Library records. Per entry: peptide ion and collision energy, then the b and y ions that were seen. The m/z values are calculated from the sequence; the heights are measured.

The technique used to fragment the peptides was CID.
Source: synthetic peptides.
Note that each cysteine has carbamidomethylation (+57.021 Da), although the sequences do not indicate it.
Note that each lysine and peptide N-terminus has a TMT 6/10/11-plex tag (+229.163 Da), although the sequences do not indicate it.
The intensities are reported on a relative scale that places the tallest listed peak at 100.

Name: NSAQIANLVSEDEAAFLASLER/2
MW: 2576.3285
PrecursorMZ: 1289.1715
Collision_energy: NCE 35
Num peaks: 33
431.2452 11 b2
502.2823 16 b3
504.2776 16 y4
575.3148 13 y5
630.3409 65 b4
688.3988 15 y6
743.4249 63 b5
814.4620 49 b6
825.4227 1 y15^2
835.4672 21 y7
906.5043 16 y8
928.5049 62 b7
974.5048 1 y18^2
977.5414 27 y9
1038.5341 1 y19^2
1041.5890 67 b8
1106.5841 90 y10
1140.6575 89 b9
1221.6110 37 y11
1227.6895 19 b10
1350.6536 13 y12
1356.7321 19 b11
1437.6857 100 y13
1471.7590 56 b12
1536.7540 53 y14
1600.8016 16 b13
1649.8381 26 y15
1671.8387 13 b14
1742.8759 23 b15
1763.8810 23 y16
1834.9181 53 y17
1889.9442 9 b16
1948.0022 15 y18

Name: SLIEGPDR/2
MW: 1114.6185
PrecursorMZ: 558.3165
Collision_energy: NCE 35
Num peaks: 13
175.1190 16 y1
317.2022 6 b1
387.1987 2 y3
400.2191 1 y7^2
430.2863 12 b2
444.2201 88 y4
543.3704 24 b3
573.2627 4 y5
672.4130 100 b4
686.3468 5 y6
729.4344 10 b5
799.4308 9 y7
941.5141 50 b7

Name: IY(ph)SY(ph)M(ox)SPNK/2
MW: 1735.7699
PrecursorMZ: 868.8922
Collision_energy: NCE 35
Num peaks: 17
343.2543 32 b1
376.2757 42 y1
490.3187 10 y2
586.2839 51 b2
587.3714 100 y3
673.3160 7 b3
674.4034 38 y4
697.7687 3 y8^2
821.4388 20 y5
916.3456 12 b4
1063.3810 24 b5
1064.4685 12 y6
1150.4131 9 b6
1151.5005 33 y7
1247.4658 6 b7
1361.5088 18 b8
1394.5302 26 y8

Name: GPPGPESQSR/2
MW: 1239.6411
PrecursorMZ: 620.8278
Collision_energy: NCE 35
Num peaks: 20
175.1190 3 y1
262.1510 2 y2
287.1917 29 b1
352.1721 2 y6^2
380.6828 1 y7^2
384.2444 8 b2
390.2096 3 y3
429.2092 10 y8^2
477.2416 100 y4
481.2972 3 b3
538.3187 31 b4
606.2842 12 y5
703.3369 8 y6
760.3584 17 y7
764.4140 65 b6
851.4460 11 b7
857.4112 21 y8
954.4639 48 y9
979.5046 15 b8
1066.5366 17 b9

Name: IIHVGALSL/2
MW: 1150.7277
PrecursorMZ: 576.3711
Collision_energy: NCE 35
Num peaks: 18
219.1339 2 y2
332.2180 2 y3
343.2543 2 b1
346.7365 5 b4^2
375.2472 27 b5^2
410.7657 100 b6^2
456.3383 6 b2
460.2766 3 y5
467.3078 71 b7^2
510.8238 81 b8^2
559.3450 10 y6
593.3973 22 b3
692.4656 13 b4
696.4039 2 y7
749.4871 3 b5
809.4880 1 y8
820.5242 9 b6
933.6083 2 b7

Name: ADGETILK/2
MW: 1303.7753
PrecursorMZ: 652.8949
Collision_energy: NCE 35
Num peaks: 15
301.2073 18 b1
376.2757 62 y1
416.2343 88 b2
416.7707 6 y5^2
445.2814 1 y6^2
473.2557 16 b3
489.3598 42 y2
502.7949 4 y7^2
602.4438 53 y3
703.4915 49 y4
816.4301 30 b6
832.5341 8 y5
889.5556 100 y6
929.5141 46 b7
1004.5825 25 y7